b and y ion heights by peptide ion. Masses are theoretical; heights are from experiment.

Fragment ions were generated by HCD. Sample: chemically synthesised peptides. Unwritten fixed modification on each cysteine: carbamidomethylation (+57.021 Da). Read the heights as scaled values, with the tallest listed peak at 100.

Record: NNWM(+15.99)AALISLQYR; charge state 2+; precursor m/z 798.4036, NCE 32
<175.1190, 11>(y1)  <229.0931, 44>(b2)  <338.1823, 12>(y2)  <415.1725, 36>(b3)  <466.2408, 15>(y3)  <562.2078, 12>(b4)  <579.3250, 14>(y4)  <633.2449, 7>(b5)  <666.3569, 86>(y5)  <704.2820, 9>(b6)
<779.4410, 76>(y6)  <817.3661, 5>(b7)  <892.5251, 79>(y7)  <963.5622, 78>(y8)  <1034.5994, 100>(y9)  <1181.6348, 37>(y10)  <1367.7140, 8>(y11)

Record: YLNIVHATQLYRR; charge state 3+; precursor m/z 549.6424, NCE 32
<175.1190, 19>(y1)  <277.1547, 10>(b2)  <391.1976, 8>(b3)  <454.2591, 3>(y7^2)  <522.7885, 21>(y8^2)  <572.3227, 39>(y9^2)  <577.3218, 5>(b10^2)  <628.8647, 18>(y10^2)  <685.8862, 100>(y11^2)  <742.4282, 24>(y12^2)
<907.5108, 3>(y7)

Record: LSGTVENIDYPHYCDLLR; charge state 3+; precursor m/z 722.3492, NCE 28
<175.1190, 19>(y1)  <201.1234, 64>(b2)  <258.1448, 9>(b3)  <288.2030, 8>(y2)  <359.1925, 25>(b4)  <401.2871, 14>(y3)  <488.7371, 20>(y7^2)  <537.2635, 34>(y8^2)  <618.7952, 30>(y9^2)  <676.3086, 40>(y10^2)
<701.3464, 18>(b7)  <732.8506, 34>(y11^2)  <789.8721, 68>(y12^2)  <839.4080, 16>(y6)  <854.3934, 100>(y13^2)  <903.9276, 66>(y14^2)  <954.4515, 12>(y15^2)  <976.4669, 20>(y7)  <982.9622, 58>(y16^2)  <1073.5197, 63>(y8)
<1236.5830, 14>(y9)  <1351.6100, 17>(y10)

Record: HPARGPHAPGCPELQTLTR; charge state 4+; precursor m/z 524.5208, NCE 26
<175.1190, 4>(y1)  <235.1190, 4>(b2)  <245.6528, 1>(y4^2)  <276.1666, 7>(y2)  <309.6821, 3>(y5^2)  <326.8387, 1>(b10^3)  <366.2242, 4>(y6^2)  <377.1988, 2>(b7^2)  <380.1823, 11>(b11^3)  <389.2507, 10>(y3)
<412.5332, 1>(b12^3)  <412.7173, 7>(b8^2)  <455.5474, 27>(b13^3)  <461.2437, 2>(b9^2)  <479.2718, 24>(y8^2)  <489.7545, 9>(b10^2)  <490.2984, 41>(y4)  <493.2421, 6>(b14^3)  <493.9173, 1>(y13^3)  <535.9283, 2>(b15^3)
<569.7698, 100>(b11^2)  <616.3314, 2>(b6)  <618.3569, 56>(y5)  <671.8428, 1>(y12^2)  <682.8174, 72>(b13^2)  <731.4410, 34>(y6)  <739.3595, 14>(b14^2)  <740.3723, 7>(y13^2)  <803.3888, 3>(b15^2)  <824.4274, 5>(b8)
<860.4836, 4>(y7)  <957.5364, 5>(y8)

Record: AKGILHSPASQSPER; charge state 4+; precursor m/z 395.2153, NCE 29
<175.1190, 31>(y1)  <200.1394, 7>(b2)  <201.1108, 24>(y3^2)  <244.6268, 3>(y4^2)  <304.1616, 16>(y2)  <310.6976, 5>(b6^2)  <354.2136, 7>(b7^2)  <370.2449, 3>(b4)  <401.2143, 100>(y3)  <402.7400, 10>(b8^2)
<436.2170, 1>(y8^2)  <438.2585, 26>(b9^2)  <481.7745, 18>(b10^2)  <483.3289, 2>(b5)  <488.2463, 52>(y4)  <545.8038, 6>(b11^2)  <604.8046, 2>(y11^2)  <616.3049, 3>(y5)  <620.3879, 4>(b6)  <703.3369, 2>(y6)
<707.4199, 6>(b7)  <804.4727, 1>(b8)  <875.5098, 3>(b9)

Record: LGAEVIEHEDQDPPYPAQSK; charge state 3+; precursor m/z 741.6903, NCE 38
<147.1128, 12>(y1)  <171.1128, 39>(b2)  <234.1448, 14>(y2)  <242.1499, 15>(b3)  <362.2034, 9>(y3)  <371.1925, 8>(b4)  <395.7083, 5>(y7^2)  <433.2405, 10>(y4)  <444.2347, 20>(y8^2)  <470.2609, 7>(b5)
<530.2933, 100>(y5)  <693.3566, 17>(y6)  <790.4094, 29>(y7)  <887.4622, 73>(y8)  <1336.6016, 7>(b12)

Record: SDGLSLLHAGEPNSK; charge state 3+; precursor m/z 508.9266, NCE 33
<147.1128, 87>(y1)  <203.0663, 44>(b2)  <234.1448, 14>(y2)  <260.0877, 31>(b3)  <420.2039, 34>(y8^2)  <445.2405, 42>(y4)  <476.7460, 25>(y9^2)  <533.2880, 25>(y10^2)  <573.2878, 12>(b6)  <576.8040, 100>(y11^2)
<589.2960, 26>(b12^2)  <631.3046, 32>(y6)  <633.3461, 27>(y12^2)  <661.8568, 81>(y13^2)  <702.3417, 53>(y7)  <719.3702, 27>(y14^2)  <839.4006, 52>(y8)  <952.4847, 12>(y9)

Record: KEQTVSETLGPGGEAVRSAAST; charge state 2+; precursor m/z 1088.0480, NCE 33
<207.0975, 1>(y2)  <258.1448, 12>(b2)  <386.2034, 17>(b3)  <487.2511, 12>(b4)  <586.3195, 33>(b5)  <592.3049, 14>(y6)  <673.3515, 7>(b6)  <691.3734, 7>(y7)  <707.3464, 1>(b14^2)  <762.4105, 17>(y8)
<802.3941, 13>(b7)  <870.4498, 7>(b17^2)  <891.4531, 6>(y9)  <903.4418, 13>(b8)  <913.9658, 3>(b18^2)  <948.4745, 8>(y10)  <949.4843, 8>(b19^2)  <959.4792, 2>(y20^2)  <985.0029, 11>(b20^2)  <1005.4960, 7>(y11)
<1016.5259, 18>(b9)  <1024.0005, 1>(y21^2)  <1028.5189, 9>(b21^2)  <1073.5474, 11>(b10)  <1102.5487, 60>(y12)  <1159.5702, 100>(y13)  <1272.6543, 25>(y14)  <1373.7019, 21>(y15)  <1502.7445, 4>(y16)  <1589.7766, 4>(y17)

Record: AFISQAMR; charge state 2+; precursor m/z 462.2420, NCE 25
<175.1190, 7>(y1)  <219.1128, 49>(b2)  <306.1594, 2>(y2)  <332.1969, 6>(b3)  <353.1892, 12>(y6^2)  <377.1966, 10>(y3)  <426.7234, 2>(y7^2)  <505.2551, 17>(y4)  <592.2872, 100>(y5)  <705.3712, 82>(y6)

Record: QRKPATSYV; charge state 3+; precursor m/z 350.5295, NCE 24
<118.0863, 100>(y1)  <285.1670, 8>(b2)  <341.7034, 7>(b6^2)  <385.2194, 23>(b7^2)  <466.7511, 49>(b8^2)  <581.3518, 8>(b5)  <682.3995, 6>(b6)  <769.4315, 6>(b7)